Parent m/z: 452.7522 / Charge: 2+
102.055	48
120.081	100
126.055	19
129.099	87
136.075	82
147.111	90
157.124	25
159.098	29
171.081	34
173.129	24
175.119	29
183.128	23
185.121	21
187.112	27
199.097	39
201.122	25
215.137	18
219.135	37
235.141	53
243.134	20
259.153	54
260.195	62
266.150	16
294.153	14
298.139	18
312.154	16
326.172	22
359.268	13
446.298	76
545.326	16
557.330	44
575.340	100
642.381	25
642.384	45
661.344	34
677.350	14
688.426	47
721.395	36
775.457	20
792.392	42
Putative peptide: ESLESVLK, probability 99%
PTMs: none
Chemical formula: C39H69N9O15
Precursor mass error: -1.6 ppm
Explained intensity: 35%
Backbone bonds with an ion: 7 of 7
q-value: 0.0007
Measured neutral mass: 903.490 Da
Residues whose order the peaks leave open: none
Identified fragments: a1 = 102.055; y1 = 147.111; y4-NH3 2+ = 215.137; y2 = 260.195; b3-H2O = 312.154; y3 = 359.268; y4 = 446.298; y5-H2O = 557.330; y5 = 575.340; y6 = 688.426; y7 = 775.457

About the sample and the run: The protein sample was treated with trypsin for digestion.